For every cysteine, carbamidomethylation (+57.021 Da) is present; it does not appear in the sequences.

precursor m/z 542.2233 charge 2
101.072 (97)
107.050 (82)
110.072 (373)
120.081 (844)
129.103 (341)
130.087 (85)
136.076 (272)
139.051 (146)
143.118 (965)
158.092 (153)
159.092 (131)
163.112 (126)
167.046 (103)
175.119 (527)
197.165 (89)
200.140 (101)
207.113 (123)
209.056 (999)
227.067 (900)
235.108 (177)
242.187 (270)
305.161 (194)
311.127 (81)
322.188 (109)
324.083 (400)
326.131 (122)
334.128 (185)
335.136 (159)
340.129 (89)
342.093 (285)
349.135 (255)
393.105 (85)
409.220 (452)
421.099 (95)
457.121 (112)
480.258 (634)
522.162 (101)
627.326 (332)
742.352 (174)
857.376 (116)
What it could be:
1. EN[-17.0265]DDFASFR, 75%
Measured neutral mass: 1082.432 Da
Peak assignments: 209.056 (b2-H2O) | 227.067 (b2) | 120.081 (immonium F) | 480.258 (y4) | 175.119 (y1) | 409.220 (y3) | 324.083 (b3-H2O) | 627.326 (y5) | 342.093 (b3) | 305.161 (y2-NH3) | 235.108 (internal SF) | 742.352 (y6) | 158.092 (y1-NH3) | 207.113 (internal SF-CO) | 857.376 (y7) | 457.121 (b4) | 322.188 (y2)

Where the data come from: Sample: Equus caballus. Conditions of this sample: material: synovial fluid; extract: native (no depletion). The digesting enzyme was trypsin. Measurements were performed with Q Exactive as the instrument.